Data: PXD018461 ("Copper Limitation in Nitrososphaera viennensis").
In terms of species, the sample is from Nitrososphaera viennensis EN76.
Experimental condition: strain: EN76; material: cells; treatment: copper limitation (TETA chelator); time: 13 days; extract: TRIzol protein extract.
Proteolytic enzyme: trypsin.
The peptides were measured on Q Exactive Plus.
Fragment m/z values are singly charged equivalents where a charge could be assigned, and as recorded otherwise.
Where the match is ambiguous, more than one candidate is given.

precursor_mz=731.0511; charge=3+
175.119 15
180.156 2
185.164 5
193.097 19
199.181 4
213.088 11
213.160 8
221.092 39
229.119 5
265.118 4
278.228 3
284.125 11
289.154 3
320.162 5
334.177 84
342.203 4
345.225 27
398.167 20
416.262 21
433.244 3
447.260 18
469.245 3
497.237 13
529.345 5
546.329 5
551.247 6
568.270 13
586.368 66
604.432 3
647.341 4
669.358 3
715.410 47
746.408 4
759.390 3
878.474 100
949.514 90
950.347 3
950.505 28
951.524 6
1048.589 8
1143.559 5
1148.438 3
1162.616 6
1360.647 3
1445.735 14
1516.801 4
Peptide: GYIIVEAPDANVAYEGLAGIR (almost certain)
Modified residues: none | Formula: C99H155N25O31 | Calculated mass: 2190.1321 Da | Share of listed intensity explained: 88% | Bonds covered: 15 of 20 | Organism: Nitrososphaera viennensis
Matched peaks: y1 175.119, IV-28 internal 185.164, a2 193.097, PD internal 213.088, IV internal 213.160, b2 221.092, VE internal 229.119, APD internal 284.125, b3 334.177, IVE internal 342.203, y3 345.225, PDAN internal 398.167, y4 416.262, b4 447.260, PDANV internal 497.237, y5 529.345, b5 546.329, PDANVA internal 568.270, y6 586.368, y7 715.410, b7 746.408, y8 878.474, y9 949.514, y10 1048.589, b11 1143.559, y11 1162.616, y14 1445.735